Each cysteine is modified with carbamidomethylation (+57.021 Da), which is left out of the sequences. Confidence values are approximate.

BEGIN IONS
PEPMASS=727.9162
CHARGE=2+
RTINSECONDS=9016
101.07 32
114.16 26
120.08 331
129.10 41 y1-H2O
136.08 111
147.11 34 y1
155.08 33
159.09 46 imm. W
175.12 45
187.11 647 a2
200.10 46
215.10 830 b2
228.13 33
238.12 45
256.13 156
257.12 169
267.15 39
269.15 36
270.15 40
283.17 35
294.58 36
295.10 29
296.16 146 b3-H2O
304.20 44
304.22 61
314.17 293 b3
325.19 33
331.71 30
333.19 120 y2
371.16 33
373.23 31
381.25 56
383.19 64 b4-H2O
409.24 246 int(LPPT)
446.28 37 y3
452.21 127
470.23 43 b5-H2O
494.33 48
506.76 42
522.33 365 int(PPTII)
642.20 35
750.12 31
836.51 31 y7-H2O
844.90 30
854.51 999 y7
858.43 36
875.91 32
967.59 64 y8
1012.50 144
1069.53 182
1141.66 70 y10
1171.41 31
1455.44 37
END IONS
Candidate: DVVSSLPPTIIWK [99%]
Modifications: none | Chemical formula: C69H111N15O19 | Bond coverage: 7 of 12 | From protein: Neural cell adhesion molecule 1 (NCAM1, P13591) | Location: 140-152 | Measured neutral mass: 1453.818 Da | Specificity: one end was not made by the enzyme | Order taken from the database: D1-V2, P7-I10

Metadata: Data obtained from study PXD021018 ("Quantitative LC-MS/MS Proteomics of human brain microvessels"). The sample under study is from Homo sapiens. Digested with trypsin. How were the spectra acquired? On Q Exactive HF, using HCD.